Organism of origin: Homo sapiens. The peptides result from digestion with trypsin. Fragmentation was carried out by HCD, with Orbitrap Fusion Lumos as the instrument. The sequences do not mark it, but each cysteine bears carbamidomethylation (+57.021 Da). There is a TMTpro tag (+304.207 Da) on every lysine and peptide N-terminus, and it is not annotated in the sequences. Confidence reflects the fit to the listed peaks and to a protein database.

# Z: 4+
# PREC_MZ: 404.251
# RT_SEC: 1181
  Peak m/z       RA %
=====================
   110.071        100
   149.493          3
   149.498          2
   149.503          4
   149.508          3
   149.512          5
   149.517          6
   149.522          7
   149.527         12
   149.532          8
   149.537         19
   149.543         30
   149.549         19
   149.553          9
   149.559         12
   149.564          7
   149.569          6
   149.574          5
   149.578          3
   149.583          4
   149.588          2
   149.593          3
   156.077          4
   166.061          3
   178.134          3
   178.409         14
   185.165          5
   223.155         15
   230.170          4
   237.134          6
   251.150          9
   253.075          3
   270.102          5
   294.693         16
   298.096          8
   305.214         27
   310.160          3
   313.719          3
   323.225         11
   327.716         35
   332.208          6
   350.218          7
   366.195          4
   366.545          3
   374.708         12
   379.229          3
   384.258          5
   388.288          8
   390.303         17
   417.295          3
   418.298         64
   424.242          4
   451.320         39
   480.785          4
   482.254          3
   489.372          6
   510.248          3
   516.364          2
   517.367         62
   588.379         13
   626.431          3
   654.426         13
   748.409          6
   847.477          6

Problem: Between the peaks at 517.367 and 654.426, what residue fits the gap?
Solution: The distance between the peaks is 137.059, which fits the residue mass of histidine (H), 137.059.

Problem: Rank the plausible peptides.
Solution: LVHIVCHK
Posterior probability: 0.99

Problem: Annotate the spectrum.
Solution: 110.071 imm H; 418.298 b1; 517.367 b2; 451.320 y1; 327.716 b3++; 305.214 intact tag; 390.303 a1; 294.693 y2++; 223.155 int HI-CO; 588.379 y2; 654.426 b3; 374.708 y3++; 251.150 int HI; 298.096 int CH; 350.218 int VHI; 489.372 a2; 748.409 y3; 847.477 y4; 237.134 int VH; 270.102 int CH-CO; 384.258 b4++; 366.195 y3-NH3++; 480.785 y5++; 424.242 y4++; 366.545 y6+++; 510.248 int HIVC; 626.431 a3